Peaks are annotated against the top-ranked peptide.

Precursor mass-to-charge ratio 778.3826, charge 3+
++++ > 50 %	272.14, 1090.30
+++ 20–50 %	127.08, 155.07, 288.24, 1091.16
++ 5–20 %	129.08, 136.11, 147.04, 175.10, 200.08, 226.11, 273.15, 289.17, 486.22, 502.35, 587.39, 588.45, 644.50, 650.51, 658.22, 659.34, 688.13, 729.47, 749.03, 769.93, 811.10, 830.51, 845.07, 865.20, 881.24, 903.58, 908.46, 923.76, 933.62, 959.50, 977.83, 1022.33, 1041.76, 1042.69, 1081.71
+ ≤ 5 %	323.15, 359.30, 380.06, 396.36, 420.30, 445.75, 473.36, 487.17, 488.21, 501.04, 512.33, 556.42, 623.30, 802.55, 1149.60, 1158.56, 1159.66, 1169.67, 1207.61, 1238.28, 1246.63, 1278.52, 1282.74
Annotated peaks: 175.10 is y1 +R, 272.14 is y2 +P, 488.21 is y4 +TD, 587.39 is y5 +V, 658.22 is y6 +A, 729.47 is y7 +A, 830.51 is y8 +T, 959.50 is y9 +E, 1158.56 is y11 +AQ, 1041.76 is y19++, 1090.30 is y20++ +P, 155.07 is b2 +GP, 473.36 is b9++, 588.45 is b11++ +VM, 1246.63 is b12 +A, 623.30 is b6-NH3, 127.08 is a2, 136.11 is imm. Y, 659.34 is y6 M+1, 1159.66 is y11 M+1
Interpretation: GPPPQYPHAVMAQETAAVTDPR (99%)
Explained intensity: 52% | Bond coverage: 13 of 21 | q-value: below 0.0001 | Source protein: Angiomotin-like protein 2 (Amotl2, Q8K371) | Location: 209-230 | Measured neutral mass: 2332.126 Da

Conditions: The sample comes from Mus musculus. Experimental condition: strain: TX1072 female embryonic stem cell line or derived clone; material: embryonic stem cell nuclear extract; extract: anti-FLAG immunoprecipitation, on-bead digest. Enzyme used for proteolysis: trypsin. Tandem mass spectra were obtained on Orbitrap Fusion by means of HCD fragmentation. Fragments were measured at unit resolution, so match them within 0.5 m/z.